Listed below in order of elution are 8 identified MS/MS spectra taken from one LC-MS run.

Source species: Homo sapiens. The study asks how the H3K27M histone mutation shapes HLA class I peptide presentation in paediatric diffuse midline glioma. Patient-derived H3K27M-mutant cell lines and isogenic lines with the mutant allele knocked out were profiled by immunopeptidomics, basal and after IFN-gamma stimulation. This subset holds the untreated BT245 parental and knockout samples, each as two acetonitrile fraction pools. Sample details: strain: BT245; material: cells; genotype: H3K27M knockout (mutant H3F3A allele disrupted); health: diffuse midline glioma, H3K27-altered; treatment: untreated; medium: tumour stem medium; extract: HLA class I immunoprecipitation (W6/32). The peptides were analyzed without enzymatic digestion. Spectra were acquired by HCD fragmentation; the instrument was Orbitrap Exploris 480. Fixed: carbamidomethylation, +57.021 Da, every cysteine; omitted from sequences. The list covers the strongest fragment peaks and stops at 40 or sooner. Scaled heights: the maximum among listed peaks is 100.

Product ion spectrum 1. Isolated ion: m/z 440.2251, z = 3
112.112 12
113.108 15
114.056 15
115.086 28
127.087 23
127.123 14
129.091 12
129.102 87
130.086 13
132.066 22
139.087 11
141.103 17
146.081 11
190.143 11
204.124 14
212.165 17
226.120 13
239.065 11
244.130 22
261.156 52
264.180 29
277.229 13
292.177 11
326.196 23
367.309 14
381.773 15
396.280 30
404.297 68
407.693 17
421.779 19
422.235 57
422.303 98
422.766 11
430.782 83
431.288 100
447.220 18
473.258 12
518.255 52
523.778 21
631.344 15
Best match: NGTTADKIAADNK, secure
Monoisotopic mass: 1317.6525 Da; Backbone bonds with an ion: 6 of 12; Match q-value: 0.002; Residues whose order the peaks leave open: N1-T3, A5-K7, A10-D11, N12-K13
Fragment ions: 129.102 y1-H2O; 130.086 y1-NH3; 244.130 y2-NH3; 261.156 y2; 447.220 y4; 473.258 y9 2+; 518.255 y5; 523.778 y10 2+; 631.344 y6

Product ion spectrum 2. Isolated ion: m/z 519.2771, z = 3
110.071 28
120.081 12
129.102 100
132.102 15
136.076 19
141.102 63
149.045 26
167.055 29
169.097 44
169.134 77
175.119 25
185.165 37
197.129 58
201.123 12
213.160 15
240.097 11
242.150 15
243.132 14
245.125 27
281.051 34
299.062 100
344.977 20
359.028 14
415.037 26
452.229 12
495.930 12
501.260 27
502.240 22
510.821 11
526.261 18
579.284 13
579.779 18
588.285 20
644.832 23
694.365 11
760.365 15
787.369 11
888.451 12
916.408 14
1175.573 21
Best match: APVISAEKAYHEQL, secure
Monoisotopic mass: 1554.8042 Da; Backbone bonds with an ion: 7 of 13; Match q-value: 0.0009; Residues whose order the peaks leave open: A1-P2, S5-E7, A9-Y10, H11-Q13
Fragment ions: 110.071 H immonium; 132.102 y1; 136.076 Y immonium; 141.102 a2; 169.097 b2; 242.150 y2-H2O; 243.132 y2-NH3; 526.261 y4; 579.284 y10-H2O 2+; 579.779 y10-NH3 2+; 588.285 y10 2+; 644.832 y11 2+; 694.365 y12 2+; 760.365 y6; 888.451 y7; 1175.573 y10

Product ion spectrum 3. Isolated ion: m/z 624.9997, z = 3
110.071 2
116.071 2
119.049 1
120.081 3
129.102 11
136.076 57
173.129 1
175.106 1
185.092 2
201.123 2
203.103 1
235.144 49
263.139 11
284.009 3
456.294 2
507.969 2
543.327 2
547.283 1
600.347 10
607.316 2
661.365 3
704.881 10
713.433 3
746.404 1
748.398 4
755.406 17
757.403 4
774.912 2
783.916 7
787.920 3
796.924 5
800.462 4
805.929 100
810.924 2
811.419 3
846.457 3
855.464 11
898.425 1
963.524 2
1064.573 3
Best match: YVTTSTRTYSLGSALRP, secure
Monoisotopic mass: 1871.9741 Da; Backbone bonds with an ion: 13 of 16; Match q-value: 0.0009; Residues whose order the peaks leave open: T6-R7, A14-R16
Fragment ions: 116.071 y1; 136.076 Y immonium; 173.129 internal-VT-CO; 175.106 internal-TT-CO; 185.092 internal-TT-H2O; 201.123 internal-VT; 203.103 internal-TT; 235.144 a2; 263.139 b2; 456.294 y4; 543.327 y5; 600.347 y6; 661.365 y12 2+; 704.881 y13 2+; 713.433 y7; 746.404 y14-H2O 2+; 755.406 y14 2+; 796.924 y15-H2O 2+; 800.462 y8; 805.929 y15 2+; 846.457 y16-H2O 2+; 855.464 y16 2+; 963.524 y9; 1064.573 y10

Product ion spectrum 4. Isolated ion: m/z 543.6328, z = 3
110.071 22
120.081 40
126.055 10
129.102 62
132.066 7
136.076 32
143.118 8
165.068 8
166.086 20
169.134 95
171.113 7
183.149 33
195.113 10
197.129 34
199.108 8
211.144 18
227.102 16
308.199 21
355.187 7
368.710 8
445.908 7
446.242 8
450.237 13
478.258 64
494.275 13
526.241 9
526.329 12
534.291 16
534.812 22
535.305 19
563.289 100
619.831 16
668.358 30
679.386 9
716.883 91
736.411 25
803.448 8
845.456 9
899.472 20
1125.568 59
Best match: PVPPLPEYGGKVRYG, secure
Monoisotopic mass: 1627.8722 Da; Backbone bonds with an ion: 8 of 14; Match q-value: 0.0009; Residues whose order the peaks leave open: P1-V2, P6-E7, G10-K11, V12-G15
Fragment ions: 136.076 Y immonium; 169.134 a2; 183.149 internal-PL-CO; 195.113 internal-PP; 197.129 b2; 199.108 internal-PE-CO; 211.144 internal-PL; 227.102 internal-PE; 308.199 internal-PPL; 368.710 y7 2+; 445.908 y12 3+; 446.242 y12 3+ 13C; 450.237 y8 2+; 478.258 y13 3+; 494.275 y4; 534.291 internal-PPLPE; 563.289 y10 2+; 619.831 y11 2+; 668.358 y12 2+; 679.386 y6; 716.883 y13 2+; 736.411 y7; 899.472 y8; 1125.568 y10

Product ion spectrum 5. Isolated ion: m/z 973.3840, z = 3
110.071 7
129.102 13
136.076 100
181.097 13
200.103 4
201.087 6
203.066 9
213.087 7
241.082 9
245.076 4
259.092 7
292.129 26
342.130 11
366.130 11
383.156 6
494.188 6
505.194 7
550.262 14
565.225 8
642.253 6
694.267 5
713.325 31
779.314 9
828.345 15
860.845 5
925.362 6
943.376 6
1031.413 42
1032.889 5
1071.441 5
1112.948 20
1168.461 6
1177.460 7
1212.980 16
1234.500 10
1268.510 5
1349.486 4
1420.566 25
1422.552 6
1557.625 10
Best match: SDYQAEYPDEYHGEYQDDYPRDY, secure
Monoisotopic mass: 2917.1263 Da; Backbone bonds with an ion: 16 of 22; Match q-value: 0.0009; Residues whose order the peaks leave open: S1-D2, P8-D9, G13-E14, P20-Y23
Fragment ions: 110.071 H immonium; 136.076 Y immonium; 200.103 internal-QA; 201.087 internal-AE; 203.066 b2; 213.087 internal-PD; 245.076 internal-DE; 292.129 internal-YQ; 342.130 internal-PDE; 366.130 b3; 494.188 b4; 505.194 internal-EYPD; 550.262 y4; 565.225 b5; 642.253 internal-PDEYH; 694.267 b6; 713.325 y5; 779.314 y12 2+; 828.345 y6; 860.845 y13 2+; 925.362 y14 2+; 943.376 y7; 1031.413 y16 2+; 1071.441 y8; 1112.948 y17 2+; 1168.461 y18-H2O 2+; 1177.460 y18 2+; 1212.980 y19 2+; 1234.500 y9; 1420.566 y11; 1557.625 y12

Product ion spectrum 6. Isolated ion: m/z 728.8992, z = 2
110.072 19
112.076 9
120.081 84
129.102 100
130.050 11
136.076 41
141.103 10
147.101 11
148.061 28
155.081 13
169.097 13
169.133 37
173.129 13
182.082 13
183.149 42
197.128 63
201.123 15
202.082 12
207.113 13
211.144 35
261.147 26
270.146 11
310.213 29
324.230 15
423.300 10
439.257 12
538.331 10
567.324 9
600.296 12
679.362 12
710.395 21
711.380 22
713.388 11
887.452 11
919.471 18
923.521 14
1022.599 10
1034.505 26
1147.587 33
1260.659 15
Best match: VPIIDGAKEVSSLE, secure
Monoisotopic mass: 1455.7821 Da; Backbone bonds with an ion: 9 of 13; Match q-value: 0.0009; Residues whose order the peaks leave open: G6-E9
Fragment ions: 130.050 y1-H2O; 148.061 y1; 169.133 a2; 197.128 b2; 261.147 y2; 310.213 b3; 324.230 internal-PII; 423.300 b4; 439.257 internal-PIID; 538.331 b5; 679.362 y13 2+; 919.471 y9; 923.521 b9; 1022.599 b10; 1034.505 y10; 1147.587 y11; 1260.659 y12

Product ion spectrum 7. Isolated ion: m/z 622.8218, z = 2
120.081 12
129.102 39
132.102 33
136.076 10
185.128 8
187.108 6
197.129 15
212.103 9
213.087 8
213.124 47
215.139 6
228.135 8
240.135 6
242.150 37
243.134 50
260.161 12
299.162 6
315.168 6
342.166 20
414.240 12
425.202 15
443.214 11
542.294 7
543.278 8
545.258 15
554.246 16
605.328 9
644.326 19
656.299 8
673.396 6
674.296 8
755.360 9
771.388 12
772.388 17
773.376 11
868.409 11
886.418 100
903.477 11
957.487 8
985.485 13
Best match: [Acetyl]-GLETEKADVQL, secure
Monoisotopic mass: 1243.6296 Da; Backbone bonds with an ion: 8 of 10; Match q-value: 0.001; Residues whose order the peaks leave open: G1-L2, K6-A7
Fragment ions: 132.102 y1; 185.128 a2; 213.124 b2; 228.135 internal-VQ; 242.150 y2-H2O; 243.134 y2-NH3; 260.161 y2; 315.168 internal-KAD; 342.166 b3; 425.202 b4-H2O; 443.214 b4; 554.246 b5-H2O; 673.396 y6; 771.388 b7; 868.409 b8-H2O; 886.418 b8; 903.477 y8; 957.487 a9; 985.485 b9

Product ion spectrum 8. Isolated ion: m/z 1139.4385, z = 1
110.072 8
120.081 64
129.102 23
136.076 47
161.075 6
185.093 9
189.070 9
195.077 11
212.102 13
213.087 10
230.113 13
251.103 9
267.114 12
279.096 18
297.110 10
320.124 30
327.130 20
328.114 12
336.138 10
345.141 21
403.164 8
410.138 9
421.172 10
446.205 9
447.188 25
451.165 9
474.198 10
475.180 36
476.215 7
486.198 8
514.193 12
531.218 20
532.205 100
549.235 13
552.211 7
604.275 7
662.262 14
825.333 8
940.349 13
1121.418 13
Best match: QTDFGMYDY, secure
Monoisotopic mass: 1138.4277 Da; Backbone bonds with an ion: 4 of 8; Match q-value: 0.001; Residues whose order the peaks leave open: Q1-T2, F4-G5, M6-Y7, D8-Y9
Fragment ions: 120.081 F immonium; 136.076 Y immonium; 161.075 internal-GM-CO; 189.070 internal-GM; 230.113 b2; 279.096 y2-H2O; 297.110 y2; 320.124 internal-DFG; 336.138 internal-FGM; 345.141 b3; 410.138 internal-MYD; 421.172 internal-TDFG; 451.165 internal-DFGM; 474.198 b4-H2O; 475.180 b4-NH3; 531.218 b5-H2O; 532.205 b5-NH3; 549.235 b5; 662.262 b6-H2O; 825.333 b7-H2O; 940.349 b8-H2O; 1121.418 prec-H2O